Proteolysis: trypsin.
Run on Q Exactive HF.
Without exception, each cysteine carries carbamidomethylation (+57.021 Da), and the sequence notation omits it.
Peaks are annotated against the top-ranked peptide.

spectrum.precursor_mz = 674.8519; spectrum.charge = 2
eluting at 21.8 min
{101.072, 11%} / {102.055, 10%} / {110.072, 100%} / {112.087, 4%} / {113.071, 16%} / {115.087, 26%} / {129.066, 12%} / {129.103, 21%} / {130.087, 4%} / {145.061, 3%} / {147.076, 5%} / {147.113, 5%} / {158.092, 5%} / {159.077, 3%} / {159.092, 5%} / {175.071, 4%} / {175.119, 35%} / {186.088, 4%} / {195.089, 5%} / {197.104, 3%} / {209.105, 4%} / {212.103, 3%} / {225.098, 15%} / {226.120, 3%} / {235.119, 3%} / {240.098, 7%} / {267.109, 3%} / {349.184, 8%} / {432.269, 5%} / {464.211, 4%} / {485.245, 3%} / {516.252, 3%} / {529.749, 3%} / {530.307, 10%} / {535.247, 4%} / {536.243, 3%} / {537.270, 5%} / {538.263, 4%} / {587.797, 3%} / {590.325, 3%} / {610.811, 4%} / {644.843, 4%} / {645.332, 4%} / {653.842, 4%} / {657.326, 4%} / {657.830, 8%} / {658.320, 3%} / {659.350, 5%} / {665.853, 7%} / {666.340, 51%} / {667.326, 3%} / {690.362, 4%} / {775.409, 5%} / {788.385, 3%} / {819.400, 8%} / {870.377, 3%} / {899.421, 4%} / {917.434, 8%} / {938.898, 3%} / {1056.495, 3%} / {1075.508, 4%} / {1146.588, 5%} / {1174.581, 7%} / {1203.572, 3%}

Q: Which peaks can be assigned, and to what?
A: [(175.119, "y1 +R"), (530.307, "y4 +QQV"), (659.350, "y5 +E"), (788.385, "y6 +E"), (917.434, "y7 +E"), (537.270, "y8^2 +R"), (610.811, "y9^2 +F"), (432.269, "b3 +KFR"), (690.362, "b5 +EE"), (819.400, "b6 +E"), (1075.508, "b8 +QQ"), (538.263, "b8^2"), (1174.581, "b9 +V"), (587.797, "b9^2"), (158.092, "y1-NH3"), (899.421, "y7-H2O"), (1056.495, "y8-NH3"), (1203.572, "y9-NH3"), (529.749, "b8-NH3^2"), (1146.588, "a9"), (665.853, "precursor-H2O^2"), (666.340, "precursor-NH3^2"), (101.072, "Q immonium"), (102.055, "E immonium"), (112.087, "R-NH3 immonium")]

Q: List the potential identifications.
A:
1) KFREEEQQVR - firm

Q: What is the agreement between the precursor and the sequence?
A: Theoretical m/z = 674.8520, thus error = -0.2 ppm.

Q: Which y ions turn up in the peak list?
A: y1, y4, y5, y6, y7, y8 and y9.

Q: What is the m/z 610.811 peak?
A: The identity of the m/z 610.811 peak is y9^2: the last 9 residues (FREEEQQVR), charge 2+.